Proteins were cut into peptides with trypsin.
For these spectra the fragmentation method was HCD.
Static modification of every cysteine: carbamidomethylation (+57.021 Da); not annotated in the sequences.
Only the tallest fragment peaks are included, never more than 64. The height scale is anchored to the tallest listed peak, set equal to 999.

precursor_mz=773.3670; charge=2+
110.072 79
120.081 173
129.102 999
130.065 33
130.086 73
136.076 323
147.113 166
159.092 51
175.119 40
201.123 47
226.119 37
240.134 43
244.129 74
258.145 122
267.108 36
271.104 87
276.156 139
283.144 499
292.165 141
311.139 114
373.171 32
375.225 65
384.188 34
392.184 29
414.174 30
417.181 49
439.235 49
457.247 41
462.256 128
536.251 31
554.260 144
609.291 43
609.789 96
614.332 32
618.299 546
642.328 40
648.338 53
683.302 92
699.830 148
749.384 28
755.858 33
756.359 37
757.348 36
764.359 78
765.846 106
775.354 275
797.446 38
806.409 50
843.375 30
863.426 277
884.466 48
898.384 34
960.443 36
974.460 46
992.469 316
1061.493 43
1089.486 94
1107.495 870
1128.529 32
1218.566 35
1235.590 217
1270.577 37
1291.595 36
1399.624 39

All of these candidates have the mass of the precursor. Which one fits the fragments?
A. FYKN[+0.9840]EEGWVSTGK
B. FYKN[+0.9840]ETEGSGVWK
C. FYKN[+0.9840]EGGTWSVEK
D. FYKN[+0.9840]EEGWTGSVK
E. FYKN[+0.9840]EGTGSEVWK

FYKN[+0.9840]EGGTWSVEK, labeled C. Matched b and y ions stand at 12 for A, 12 for B, 19 for C, 12 for D and 15 for E.

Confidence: secure, 99%
Marked peaks:
120.081: F immonium
129.102: y1-H2O
130.086: y1-NH3
136.076: Y immonium
147.113: y1
159.092: W immonium
244.129: int(KN[+0.9840])
258.145: y2-H2O
276.156: y2
283.144: a2
292.165: int(YK)
311.139: b2
373.171: int(KN[+0.9840]E)
375.225: y3
439.235: b3
462.256: y4
536.251: b4-H2O
554.260: b4
609.291: y11-H2O 2+
609.789: y11-NH3 2+
618.299: y11 2+
648.338: y5
683.302: b5
699.830: y12 2+
749.384: y6
764.359: p-H2O 2+
806.409: y7
863.426: y8
974.460: y9-H2O
992.469: y9
1089.486: y10-H2O
1107.495: y10
1218.566: y11-NH3
1235.590: y11
1270.577: b11
1399.624: b12